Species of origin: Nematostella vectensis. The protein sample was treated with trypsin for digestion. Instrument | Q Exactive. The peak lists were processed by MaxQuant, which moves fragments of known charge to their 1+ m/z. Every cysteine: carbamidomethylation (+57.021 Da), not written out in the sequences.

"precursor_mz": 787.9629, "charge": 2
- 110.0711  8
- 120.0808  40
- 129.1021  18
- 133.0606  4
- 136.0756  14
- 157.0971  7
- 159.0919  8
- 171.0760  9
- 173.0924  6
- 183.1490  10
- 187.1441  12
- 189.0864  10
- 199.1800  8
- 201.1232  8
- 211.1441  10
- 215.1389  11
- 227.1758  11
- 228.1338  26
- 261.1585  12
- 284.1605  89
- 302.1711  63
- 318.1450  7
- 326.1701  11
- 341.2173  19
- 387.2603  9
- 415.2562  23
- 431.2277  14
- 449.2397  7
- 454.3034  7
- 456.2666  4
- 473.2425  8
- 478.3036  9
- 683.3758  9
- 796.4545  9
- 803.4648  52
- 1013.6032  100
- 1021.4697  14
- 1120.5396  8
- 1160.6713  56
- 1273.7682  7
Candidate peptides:
1) STIIFPLPIDFIAK: high
Chemical formula: C78H123N15O19
Theoretical neutral mass: 1573.9120 Da
Error: -0.5 ppm
Share of listed intensity explained: 79%
Bond coverage: 6 of 13
Protein: Band 7 domain-containing protein (NEMVEDRAFT_v1g98373, A7RZ14)
Location: 237-250
Neutral mass: 1573.911 Da
Residues whose order the peaks leave open: S1-T2, P6-L7, P8-D10, F11-K14
Interpreted peaks:
- 110.0711  8 (none)
- 120.0808  40 (imm. F)
- 129.1021  18 (y1-18)
- 133.0606  4 (none)
- 136.0756  14 (none)
- 157.0971  7 (none)
- 159.0919  8 (none)
- 171.0760  9 (b2-18)
- 173.0924  6 (none)
- 183.1490  10 (internal PL-28)
- 187.1441  12 (internal TI-28)
- 189.0864  10 (b2)
- 199.1800  8 (internal II-28)
- 201.1232  8 (y2-17)
- 211.1441  10 (internal PL)
- 215.1389  11 (internal TI)
- 227.1758  11 (internal II)
- 228.1338  26 (none)
- 261.1585  12 (internal IF)
- 284.1605  89 (b3-18)
- 302.1711  63 (b3)
- 318.1450  7 (none)
- 326.1701  11 (internal PID)
- 341.2173  19 (none)
- 387.2603  9 (a4)
- 415.2562  23 (b4)
- 431.2277  14 (none)
- 449.2397  7 (none)
- 454.3034  7 (none)
- 456.2666  4 (none)
- 473.2425  8 (internal PIDF)
- 478.3036  9 (y4)
- 683.3758  9 (internal PLPIDF)
- 796.4545  9 (none)
- 803.4648  52 (y7)
- 1013.6032  100 (y9)
- 1021.4697  14 (none)
- 1120.5396  8 (none)
- 1160.6713  56 (y10)
- 1273.7682  7 (y11)